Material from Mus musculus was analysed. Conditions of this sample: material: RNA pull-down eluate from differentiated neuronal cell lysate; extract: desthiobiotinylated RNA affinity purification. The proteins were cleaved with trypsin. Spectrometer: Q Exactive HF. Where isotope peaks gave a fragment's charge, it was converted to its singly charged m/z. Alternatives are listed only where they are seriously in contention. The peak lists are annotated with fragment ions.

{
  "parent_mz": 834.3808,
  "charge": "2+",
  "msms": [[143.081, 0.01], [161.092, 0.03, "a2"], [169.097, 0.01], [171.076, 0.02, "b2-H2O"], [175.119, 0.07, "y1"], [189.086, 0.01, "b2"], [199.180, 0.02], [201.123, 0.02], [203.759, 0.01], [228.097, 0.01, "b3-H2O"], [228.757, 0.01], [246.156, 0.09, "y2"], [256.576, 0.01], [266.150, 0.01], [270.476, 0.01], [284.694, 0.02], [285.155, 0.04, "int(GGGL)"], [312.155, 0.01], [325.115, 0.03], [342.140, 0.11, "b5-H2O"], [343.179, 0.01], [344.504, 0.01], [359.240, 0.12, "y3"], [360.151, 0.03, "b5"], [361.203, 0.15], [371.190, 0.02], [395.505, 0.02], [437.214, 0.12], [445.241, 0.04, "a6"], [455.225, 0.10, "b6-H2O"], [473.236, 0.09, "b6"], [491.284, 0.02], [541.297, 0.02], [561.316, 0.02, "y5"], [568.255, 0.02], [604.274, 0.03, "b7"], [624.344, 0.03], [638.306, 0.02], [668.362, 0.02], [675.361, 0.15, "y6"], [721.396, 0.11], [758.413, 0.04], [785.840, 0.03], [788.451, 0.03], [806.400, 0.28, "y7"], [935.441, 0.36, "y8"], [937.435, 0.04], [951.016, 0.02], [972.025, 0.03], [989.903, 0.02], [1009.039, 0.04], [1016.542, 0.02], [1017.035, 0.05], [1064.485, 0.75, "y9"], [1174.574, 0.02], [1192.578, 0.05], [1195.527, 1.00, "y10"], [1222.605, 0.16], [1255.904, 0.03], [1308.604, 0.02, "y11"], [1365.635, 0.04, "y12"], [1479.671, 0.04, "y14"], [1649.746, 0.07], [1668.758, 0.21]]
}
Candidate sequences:
* STGGGLMEEMNAMLAR 0.99
Elemental formula: C66H114N20O24S3
Matched intensity: 68%
Protein: Vasodilator-stimulated phosphoprotein (Vasp, P70460)
Protein's organism: Mus musculus
Observed mass: 1666.747 Da
Order not fixed by the main ion series: S1-T2, A12-M13